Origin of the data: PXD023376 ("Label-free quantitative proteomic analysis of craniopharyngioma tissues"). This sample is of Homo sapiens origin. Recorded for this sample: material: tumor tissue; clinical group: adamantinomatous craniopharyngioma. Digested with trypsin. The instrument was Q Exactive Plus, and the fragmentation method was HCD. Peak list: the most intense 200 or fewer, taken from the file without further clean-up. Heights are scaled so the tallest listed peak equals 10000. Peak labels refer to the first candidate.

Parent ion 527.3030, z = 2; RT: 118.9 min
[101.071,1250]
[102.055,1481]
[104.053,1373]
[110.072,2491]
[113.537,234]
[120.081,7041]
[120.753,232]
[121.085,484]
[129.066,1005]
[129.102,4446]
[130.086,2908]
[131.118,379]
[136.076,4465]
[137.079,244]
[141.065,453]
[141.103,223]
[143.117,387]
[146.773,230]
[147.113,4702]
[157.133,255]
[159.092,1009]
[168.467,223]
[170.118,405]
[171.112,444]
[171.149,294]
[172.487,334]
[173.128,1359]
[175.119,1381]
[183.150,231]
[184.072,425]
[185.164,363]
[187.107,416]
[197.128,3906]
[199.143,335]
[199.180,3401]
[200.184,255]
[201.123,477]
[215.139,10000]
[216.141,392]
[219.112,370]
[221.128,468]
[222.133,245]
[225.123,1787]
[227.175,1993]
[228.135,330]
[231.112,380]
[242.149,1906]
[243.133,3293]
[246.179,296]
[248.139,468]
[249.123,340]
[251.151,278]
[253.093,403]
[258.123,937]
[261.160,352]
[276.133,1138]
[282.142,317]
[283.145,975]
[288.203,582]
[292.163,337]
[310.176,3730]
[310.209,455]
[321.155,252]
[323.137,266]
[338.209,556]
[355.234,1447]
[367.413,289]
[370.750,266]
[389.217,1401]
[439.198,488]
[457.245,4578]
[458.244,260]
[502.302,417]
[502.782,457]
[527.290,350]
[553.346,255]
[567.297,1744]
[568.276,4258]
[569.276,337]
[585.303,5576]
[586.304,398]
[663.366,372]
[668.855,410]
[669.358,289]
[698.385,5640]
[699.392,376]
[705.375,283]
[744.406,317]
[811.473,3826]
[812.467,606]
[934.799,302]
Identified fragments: 101.071 = immonium Q | 102.055 = a1 | 120.081 = immonium F | 121.085 = immonium F iso1 | 129.102 = y1-H2O | 130.086 = y1-NH3 | 136.076 = immonium Y | 137.079 = immonium Y iso1 | 147.113 = y1 | 199.180 = int. LL-CO | 200.184 = int. LL-CO iso1 | 215.139 = a2 | 216.141 = a2 iso1 | 225.123 = b2-H2O | 227.175 = int. LL | 242.149 = int. IQ | 243.133 = b2 | 248.139 = int. QF-CO | 276.133 = int. QF | 292.163 = y2-H2O | 310.176 = y2 | 338.209 = b3-H2O | 355.234 = int. LIQ | 389.217 = int. IQF | 439.198 = int. QFY | 457.245 = y3 | 502.302 = int. LIQF | 568.276 = y4-NH3 | 569.276 = y4-NH3 iso1 | 585.303 = y4 | 586.304 = y4 iso1 | 698.385 = y5 | 699.392 = y5 iso1 | 811.473 = y6
Sequence: ELLIQFYK
Match probability: 99%
Molecular formula: C52H80N10O13 | Precursor mass error: +0.8 ppm | Bonds covered: 6 of 7 | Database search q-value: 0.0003 | Order taken from the database: E1-L2